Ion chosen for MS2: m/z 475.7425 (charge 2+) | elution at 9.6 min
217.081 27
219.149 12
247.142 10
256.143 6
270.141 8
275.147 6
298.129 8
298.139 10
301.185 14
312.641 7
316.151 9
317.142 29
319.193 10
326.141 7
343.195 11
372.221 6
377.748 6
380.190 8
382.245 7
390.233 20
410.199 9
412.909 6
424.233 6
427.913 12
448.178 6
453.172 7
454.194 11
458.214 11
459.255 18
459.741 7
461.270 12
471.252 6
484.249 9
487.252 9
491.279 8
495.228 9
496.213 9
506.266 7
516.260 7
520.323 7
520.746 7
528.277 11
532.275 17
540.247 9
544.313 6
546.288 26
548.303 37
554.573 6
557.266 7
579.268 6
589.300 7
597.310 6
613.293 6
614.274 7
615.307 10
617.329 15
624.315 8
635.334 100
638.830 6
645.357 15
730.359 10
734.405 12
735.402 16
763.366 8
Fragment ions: 635.33 is y7 | 548.30 is y6 | 317.14 is SSAA internal | 217.08 is b2 | 390.23 is y4 | 617.33 is y7-H2O | 301.19 is y3-H2O | 734.41 is y8 | 461.27 is y5 | 319.19 is y3 | 298.14 is b3-H2O | 316.15 is b3 | 614.27 is b7-H2O | 372.22 is y4-H2O
Proposed sequence: DTVSSAAKTA, probability 0.99
Molecular formula: C38H67N11O17
Calculated monoisotopic mass: 949.4716 Da
Precursor mass error: -1.3 ppm
Intensity explained: 41%
Protein's organism: Cicer arietinum
Precursor neutral mass: 949.470 Da

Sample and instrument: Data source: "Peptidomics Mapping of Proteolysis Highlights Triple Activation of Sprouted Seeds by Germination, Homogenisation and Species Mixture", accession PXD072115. Acquired on timsTOF Pro.